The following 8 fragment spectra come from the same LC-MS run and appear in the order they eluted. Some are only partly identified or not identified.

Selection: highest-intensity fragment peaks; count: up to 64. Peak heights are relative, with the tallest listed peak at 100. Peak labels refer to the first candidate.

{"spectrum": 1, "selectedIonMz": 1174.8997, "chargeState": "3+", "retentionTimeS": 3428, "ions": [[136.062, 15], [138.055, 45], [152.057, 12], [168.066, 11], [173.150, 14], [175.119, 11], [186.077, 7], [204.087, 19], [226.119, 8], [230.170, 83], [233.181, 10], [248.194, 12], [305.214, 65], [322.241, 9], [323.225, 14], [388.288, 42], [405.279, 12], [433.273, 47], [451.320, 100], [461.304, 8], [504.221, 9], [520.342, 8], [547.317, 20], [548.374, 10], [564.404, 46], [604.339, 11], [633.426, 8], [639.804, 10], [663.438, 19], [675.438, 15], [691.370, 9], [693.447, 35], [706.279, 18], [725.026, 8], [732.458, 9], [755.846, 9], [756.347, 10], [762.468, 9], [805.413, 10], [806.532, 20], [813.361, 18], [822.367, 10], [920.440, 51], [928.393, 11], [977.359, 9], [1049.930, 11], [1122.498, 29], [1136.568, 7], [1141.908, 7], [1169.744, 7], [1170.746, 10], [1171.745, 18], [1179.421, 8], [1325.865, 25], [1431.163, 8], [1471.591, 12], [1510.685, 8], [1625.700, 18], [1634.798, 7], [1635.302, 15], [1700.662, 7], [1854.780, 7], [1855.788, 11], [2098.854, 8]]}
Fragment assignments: 451.320 = y1 | 564.404 = y2 | 693.447 = y3 | 806.532 = y4 | 1325.865 = y6 | 663.438 = y6^2 | 433.273 = b1 | 547.317 = b2 | 604.339 = b3 | 691.370 = b4 | 805.413 = b5 | 920.440 = b6 | 1122.498 = b8 | 639.804 = b9^2 | 675.438 = y3-H2O | 1510.685 = b11-H3PO4 | 755.846 = b11-H3PO4^2 | 1625.700 = b12-H3PO4 | 813.361 = b12-H3PO4^2 | 1854.780 = b14-H3PO4 | 2098.854 = b16-H3PO4 | 1049.930 = b16-H3PO4^2 | 405.279 = a1 | 1141.908 = precursor-H3PO4^3 | 520.342 = int. SK[+304.2071] | 633.426 = int. SK[+304.2071]I | 762.468 = int. SK[+304.2071]IE | 305.214 = tag ion | 756.347 = b11-H3PO4^2 isotope | 1855.788 = b14-H3PO4 isotope
Suggested sequence: [+304.2071]-QNGSNDSDRYS[+79.9663]DNDEDSK[+304.2071]IELK[+304.2071] via the M+1 peak, 95%; alternatively [+304.2071]-QNGSNDSDRYS[+79.9663]DN[+0.9840]DEDSK[+304.2071]IELK[+304.2071], 5%
Deamidation and a 13C precursor both add about 1 Da.
PTMs: a TMTpro tag on the N-terminus, phosphorylation on S11, a TMTpro tag on K18 and a TMTpro tag on K22
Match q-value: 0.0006
Protein match: Lamina-associated polypeptide 2, isoforms beta/delta/epsilon/gamma (Tmpo, Q61029)
Protein's organism: Mus musculus

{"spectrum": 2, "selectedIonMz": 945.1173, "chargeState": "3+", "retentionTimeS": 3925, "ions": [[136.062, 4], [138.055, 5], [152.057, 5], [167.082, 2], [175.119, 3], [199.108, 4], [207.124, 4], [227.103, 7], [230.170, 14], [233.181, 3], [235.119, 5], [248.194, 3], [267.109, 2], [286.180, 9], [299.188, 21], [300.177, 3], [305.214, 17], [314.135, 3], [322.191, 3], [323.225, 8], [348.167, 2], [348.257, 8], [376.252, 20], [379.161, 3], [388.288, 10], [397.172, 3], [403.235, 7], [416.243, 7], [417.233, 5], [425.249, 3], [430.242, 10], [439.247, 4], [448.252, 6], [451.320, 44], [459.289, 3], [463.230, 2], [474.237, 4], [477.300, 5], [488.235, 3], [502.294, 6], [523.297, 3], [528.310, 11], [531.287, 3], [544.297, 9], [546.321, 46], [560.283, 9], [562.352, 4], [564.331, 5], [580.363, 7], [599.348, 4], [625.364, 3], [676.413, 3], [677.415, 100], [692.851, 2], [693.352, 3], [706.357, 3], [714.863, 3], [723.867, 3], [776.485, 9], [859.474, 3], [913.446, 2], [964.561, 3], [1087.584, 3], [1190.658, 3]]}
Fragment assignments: 451.320 = y1 | 580.363 = y2 | 677.415 = y3 | 776.485 = y4 | 964.561 = y6 | 1190.658 = y8 | 376.252 = b1 | 477.300 = b2 | 488.235 = b6^2 | 562.352 = y2-H2O | 459.289 = b2-H2O | 546.321 = b3-H3PO4 | 439.247 = b6-H3PO4^2 | 348.257 = a1 | 199.108 = int. PE-CO | 207.124 = int. PH-CO | 227.103 = int. PE | 235.119 = int. PH | 314.135 = int. PES | 463.230 = int. PHLD | 560.283 = int. PPHLD | 305.214 = tag ion
Suggested sequence: [+304.2071]-ATS[+79.9663]PPHLDGTS[+79.9663]NPESTVPEK[+304.2071] via the M+1 peak, 55%; alternatively [+304.2071]-ATS[+79.9663]PPHLDGT[+79.9663]SNPESTVPEK[+304.2071] via the M+1 peak, 35%; alternatively [+304.2071]-ATSPPHLDGT[+79.9663]S[+79.9663]NPESTVPEK[+304.2071] via the M+1 peak, 5%
Positional isomers that this scan does not fully resolve.
Protein match: Protein PML (Pml, Q60953)
Protein's organism: Mus musculus

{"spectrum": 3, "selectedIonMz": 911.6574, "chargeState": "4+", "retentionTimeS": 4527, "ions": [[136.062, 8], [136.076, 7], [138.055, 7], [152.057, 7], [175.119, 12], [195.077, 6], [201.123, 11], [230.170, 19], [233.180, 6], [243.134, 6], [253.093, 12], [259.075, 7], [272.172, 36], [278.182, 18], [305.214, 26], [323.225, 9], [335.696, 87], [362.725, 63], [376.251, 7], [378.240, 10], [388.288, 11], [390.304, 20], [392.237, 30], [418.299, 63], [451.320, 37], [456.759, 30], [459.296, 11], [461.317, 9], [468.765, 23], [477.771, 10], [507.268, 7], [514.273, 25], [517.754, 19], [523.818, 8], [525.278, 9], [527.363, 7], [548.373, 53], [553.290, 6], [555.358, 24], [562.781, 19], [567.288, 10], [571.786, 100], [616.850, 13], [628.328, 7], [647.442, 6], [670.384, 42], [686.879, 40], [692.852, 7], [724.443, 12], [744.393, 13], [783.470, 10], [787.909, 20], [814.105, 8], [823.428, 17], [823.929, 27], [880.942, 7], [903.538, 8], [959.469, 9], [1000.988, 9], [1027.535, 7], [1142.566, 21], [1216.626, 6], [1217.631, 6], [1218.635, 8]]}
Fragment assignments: 175.119 = y1 | 628.328 = y12^2 | 692.852 = y13^2 | 376.251 = b1 | 305.214 = tag ion
Suggested sequence: [+304.2071]-AMAQEDSESLEEDSSSEEEDETPAQATPLGR via the M+1 peak, 40%; alternatively [+304.2071]-HYRDC[+57.0215]MGDMDGRAPGGAC[+57.0215]M[+15.9949]QNAMLLQPNR via the M+1 peak, 5%; alternatively none of these, 55%
The evidence is split between these peptides.

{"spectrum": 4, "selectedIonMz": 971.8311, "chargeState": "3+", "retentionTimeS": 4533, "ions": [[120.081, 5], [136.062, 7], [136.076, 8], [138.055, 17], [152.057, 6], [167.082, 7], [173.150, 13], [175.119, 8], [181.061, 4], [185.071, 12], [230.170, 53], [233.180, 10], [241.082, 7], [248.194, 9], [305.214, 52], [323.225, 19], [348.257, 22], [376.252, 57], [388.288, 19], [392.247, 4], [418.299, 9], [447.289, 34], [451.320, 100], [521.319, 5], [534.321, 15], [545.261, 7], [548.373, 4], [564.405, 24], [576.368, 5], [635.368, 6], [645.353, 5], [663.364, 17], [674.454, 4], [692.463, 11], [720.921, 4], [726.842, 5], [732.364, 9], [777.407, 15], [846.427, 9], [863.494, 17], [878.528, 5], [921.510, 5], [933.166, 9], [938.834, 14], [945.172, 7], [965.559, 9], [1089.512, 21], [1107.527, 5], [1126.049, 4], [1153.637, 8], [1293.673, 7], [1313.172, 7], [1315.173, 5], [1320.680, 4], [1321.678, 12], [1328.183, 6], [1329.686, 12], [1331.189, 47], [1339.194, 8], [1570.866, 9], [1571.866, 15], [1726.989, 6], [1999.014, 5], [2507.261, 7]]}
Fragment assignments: 451.320 = y1 | 564.405 = y2 | 692.463 = y3 | 878.528 = y5 | 965.559 = y6 | 1153.637 = y8 | 863.494 = y13^2 | 376.252 = b1 | 447.289 = b2 | 534.321 = b3 | 663.364 = b4 | 777.407 = b5 | 674.454 = y3-H2O | 645.353 = b4-H2O | 846.427 = b6-H3PO4 | 1089.512 = b8-H3PO4 | 732.364 = b11-H3PO4^2 | 1126.049 = b19-H3PO4^2 | 348.257 = a1 | 635.368 = a4 | 938.834 = precursor-H3PO4^3 | 120.081 = Imm-F | 305.214 = tag ion
Suggested sequence: [+304.2071]-AASENS[+79.9663]QDAFRVVSTSGEQLK[+304.2071] via the M+1 peak, 99%
PTMs: a TMTpro tag on the N-terminus, phosphorylation on S6 and a TMTpro tag on K21
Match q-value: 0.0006
Protein match: DNA-binding protein Ikaros (Ikzf1, Q03267)
Protein's organism: Mus musculus

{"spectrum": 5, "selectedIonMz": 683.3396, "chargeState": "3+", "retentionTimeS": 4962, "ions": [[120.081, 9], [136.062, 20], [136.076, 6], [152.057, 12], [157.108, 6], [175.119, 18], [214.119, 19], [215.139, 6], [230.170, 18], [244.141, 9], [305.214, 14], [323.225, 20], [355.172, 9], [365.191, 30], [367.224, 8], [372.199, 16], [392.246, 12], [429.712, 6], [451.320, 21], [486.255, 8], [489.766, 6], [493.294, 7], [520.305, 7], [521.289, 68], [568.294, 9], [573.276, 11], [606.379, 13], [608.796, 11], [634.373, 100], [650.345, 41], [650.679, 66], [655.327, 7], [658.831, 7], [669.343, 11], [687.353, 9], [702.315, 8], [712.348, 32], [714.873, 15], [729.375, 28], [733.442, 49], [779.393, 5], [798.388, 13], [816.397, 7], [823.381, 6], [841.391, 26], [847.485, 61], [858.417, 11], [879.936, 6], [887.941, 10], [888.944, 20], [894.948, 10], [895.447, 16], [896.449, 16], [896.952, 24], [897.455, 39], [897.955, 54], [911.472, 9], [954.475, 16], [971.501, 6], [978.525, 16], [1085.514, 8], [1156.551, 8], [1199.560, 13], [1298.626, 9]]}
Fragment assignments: 175.119 = y1 | 392.246 = b1 | 521.289 = b2 | 634.373 = b3 | 733.442 = b4 | 847.485 = b5 | 978.525 = b6 | 157.108 = y1-H2O | 244.141 = y2-H3PO4 | 372.199 = y3-H3PO4 | 729.375 = y7-H3PO4 | 365.191 = y7-H3PO4^2 | 858.417 = y8-H3PO4 | 429.712 = y8-H3PO4^2 | 971.501 = y9-H3PO4 | 486.255 = y9-H3PO4^2 | 608.796 = y11-H3PO4^2 | 714.873 = y13-H3PO4^2 | 779.393 = y14-H3PO4^2 | 493.294 = a2 | 606.379 = a3 | 650.345 = precursor-H3PO4^3 | 214.119 = int. VN | 305.214 = tag ion | 650.679 = precursor-H3PO4^3 isotope
Suggested sequence: [+304.2071]-SEIVNMLEGSGRQS[+79.9663]R via the M+1 peak, 95%
PTMs: a TMTpro tag on the N-terminus and phosphorylation on S14
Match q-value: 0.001
Protein match: Ankyrin-1 (Ank1, Q02357)
Protein's organism: Mus musculus

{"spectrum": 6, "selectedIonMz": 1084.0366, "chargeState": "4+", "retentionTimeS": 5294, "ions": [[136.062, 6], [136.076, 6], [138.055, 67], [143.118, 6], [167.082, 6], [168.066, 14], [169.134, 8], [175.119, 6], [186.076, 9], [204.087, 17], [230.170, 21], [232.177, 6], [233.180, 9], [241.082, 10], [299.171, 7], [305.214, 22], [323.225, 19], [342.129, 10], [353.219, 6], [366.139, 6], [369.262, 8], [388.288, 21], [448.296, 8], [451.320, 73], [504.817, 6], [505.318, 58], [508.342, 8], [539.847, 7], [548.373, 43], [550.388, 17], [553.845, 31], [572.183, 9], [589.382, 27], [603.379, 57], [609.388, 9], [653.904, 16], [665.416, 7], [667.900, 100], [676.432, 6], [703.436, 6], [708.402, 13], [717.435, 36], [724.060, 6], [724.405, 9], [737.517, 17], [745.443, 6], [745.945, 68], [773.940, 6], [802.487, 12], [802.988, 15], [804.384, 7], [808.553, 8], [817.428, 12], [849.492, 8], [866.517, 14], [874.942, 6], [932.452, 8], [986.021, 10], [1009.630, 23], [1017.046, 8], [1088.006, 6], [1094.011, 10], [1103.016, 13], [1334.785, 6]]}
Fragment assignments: 451.320 = y1 | 548.373 = y2 | 708.402 = y3 | 737.517 = b1 | 369.262 = b1^2 | 808.553 = b2 | 448.296 = b3^2 | 1009.630 = b4 | 505.318 = b4^2 | 553.845 = b5^2 | 603.379 = b6^2 | 1334.785 = b7 | 667.900 = b7^2 | 717.435 = b8^2 | 745.945 = b9^2 | 802.487 = b10^2 | 866.517 = b11^2 | 299.171 = int. GIQ | 342.129 = int. PED | 572.183 = int. PEDDD | 305.214 = tag ion | 802.988 = b10^2 isotope
Suggested sequence: [+304.2071]-K[+304.2071]ASNPVEVGIQVT[+79.9663]PEDDDC[+57.0215]LS[+79.9663]TSSRGIC[+57.0215]PK[+304.2071] via the M+1 peak, 15%; alternatively [+304.2071]-K[+304.2071]ASNPVEVGIQVT[+79.9663]PEDDDC[+57.0215]LSTSS[+79.9663]RGIC[+57.0215]PK[+304.2071] via the M+1 peak, 15%; alternatively [+304.2071]-K[+304.2071]ASNPVEVGIQVT[+79.9663]PEDDDC[+57.0215]LSTS[+79.9663]SRGIC[+57.0215]PK[+304.2071] via the M+1 peak, 15%; alternatively [+304.2071]-K[+304.2071]ASNPVEVGIQVT[+79.9663]PEDDDC[+57.0215]LST[+79.9663]SSRGIC[+57.0215]PK[+304.2071] via the M+1 peak, 10%; alternatively none of these, 45%
Positional isomers that this scan does not fully resolve.

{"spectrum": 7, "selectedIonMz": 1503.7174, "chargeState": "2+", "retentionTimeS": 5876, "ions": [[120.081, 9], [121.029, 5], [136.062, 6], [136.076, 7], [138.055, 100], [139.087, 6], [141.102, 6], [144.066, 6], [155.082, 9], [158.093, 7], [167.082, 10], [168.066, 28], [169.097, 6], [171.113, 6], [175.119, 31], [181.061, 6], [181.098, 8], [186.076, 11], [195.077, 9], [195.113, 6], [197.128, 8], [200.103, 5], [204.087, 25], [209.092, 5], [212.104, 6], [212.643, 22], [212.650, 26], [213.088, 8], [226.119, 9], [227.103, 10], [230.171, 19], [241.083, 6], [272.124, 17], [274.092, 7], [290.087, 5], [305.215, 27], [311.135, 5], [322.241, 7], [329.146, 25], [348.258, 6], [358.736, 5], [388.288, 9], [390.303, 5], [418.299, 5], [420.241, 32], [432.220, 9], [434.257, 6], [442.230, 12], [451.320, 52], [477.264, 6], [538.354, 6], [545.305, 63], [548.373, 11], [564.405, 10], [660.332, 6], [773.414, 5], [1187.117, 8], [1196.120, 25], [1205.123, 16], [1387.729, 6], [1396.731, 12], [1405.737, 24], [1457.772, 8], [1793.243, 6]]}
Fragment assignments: 175.119 = y1 | 432.220 = y4 | 545.305 = y5 | 660.332 = y6 | 773.414 = y7 | 420.241 = b1 | 477.264 = b2 | 158.093 = y1-NH3 | 305.215 = tag ion
Suggested sequence: [+304.2071]-DGPPS[+79.9663]ALGSRES[+79.9663]LATLSELDLGAER via the M+1 peak, 30%; alternatively [+304.2071]-DGPPS[+79.9663]ALGS[+79.9663]RESLATLSELDLGAER via the M+1 peak, 20%; alternatively [+304.2071]-DGPPS[+79.9663]ALGSRESLATLS[+79.9663]ELDLGAER via the M+1 peak, 10%; alternatively [+304.2071]-DGPPSALGS[+79.9663]RES[+79.9663]LATLSELDLGAER via the M+1 peak, 10%; alternatively none of these, 30%
Positional isomers that this scan does not fully resolve.

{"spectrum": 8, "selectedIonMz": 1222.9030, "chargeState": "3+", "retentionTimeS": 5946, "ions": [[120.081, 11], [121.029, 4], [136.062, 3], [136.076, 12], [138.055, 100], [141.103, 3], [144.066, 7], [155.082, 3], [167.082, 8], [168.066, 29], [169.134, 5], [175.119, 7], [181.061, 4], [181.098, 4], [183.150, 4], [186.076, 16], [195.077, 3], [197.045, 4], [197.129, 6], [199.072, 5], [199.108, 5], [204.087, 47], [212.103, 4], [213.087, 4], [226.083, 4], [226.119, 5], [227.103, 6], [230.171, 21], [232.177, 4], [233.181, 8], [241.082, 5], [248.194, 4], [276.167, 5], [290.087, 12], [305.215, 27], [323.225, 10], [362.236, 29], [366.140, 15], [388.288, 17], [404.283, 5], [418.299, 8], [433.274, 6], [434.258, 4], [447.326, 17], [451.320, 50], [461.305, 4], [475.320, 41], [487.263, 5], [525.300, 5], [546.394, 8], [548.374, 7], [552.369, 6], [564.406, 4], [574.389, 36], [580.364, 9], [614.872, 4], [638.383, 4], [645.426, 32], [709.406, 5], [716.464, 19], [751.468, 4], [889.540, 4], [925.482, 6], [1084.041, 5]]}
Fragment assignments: 451.320 = y1 | 580.364 = y2 | 709.406 = y3 | 925.482 = y5 | 362.236 = b1 | 475.320 = b2 | 574.389 = b3 | 645.426 = b4 | 716.464 = b5 | 447.326 = a2 | 546.394 = a3 | 136.076 = Imm-Y | 305.215 = tag ion
Suggested sequence: [+304.2071]-GLVAAYS[+79.9663]GDS[+79.9663]DNEEELVERLESEEEK[+304.2071] via the M+1 peak, 30%; alternatively [+304.2071]-GLVAAY[+79.9663]S[+79.9663]GDSDNEEELVERLESEEEK[+304.2071] via the M+1 peak, 25%; alternatively [+304.2071]-GLVAAY[+79.9663]SGDS[+79.9663]DNEEELVERLESEEEK[+304.2071] via the M+1 peak, 20%; alternatively none of these, 25%
Positional isomers that this scan does not fully resolve.
Protein match: RNA-binding protein 5 (Rbm5, Q91YE7)
Protein's organism: Mus musculus

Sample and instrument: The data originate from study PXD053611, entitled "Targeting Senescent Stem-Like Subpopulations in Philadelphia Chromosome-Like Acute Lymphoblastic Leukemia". Organism(s): Mus musculus. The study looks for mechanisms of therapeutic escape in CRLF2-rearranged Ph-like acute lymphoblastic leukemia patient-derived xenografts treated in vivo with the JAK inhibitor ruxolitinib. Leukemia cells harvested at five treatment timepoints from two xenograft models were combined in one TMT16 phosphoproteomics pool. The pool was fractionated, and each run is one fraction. Cells were lysed, digested, desalted and labelled with TMT16, then pooled. The pool was separated by high-pH HPLC into 40 fractions concatenated to 20. Phosphopeptides were enriched with TiO2 and analysed on a Q Exactive HF. The digesting enzyme was trypsin. Instrument: Q Exactive HF (fragmentation by HCD).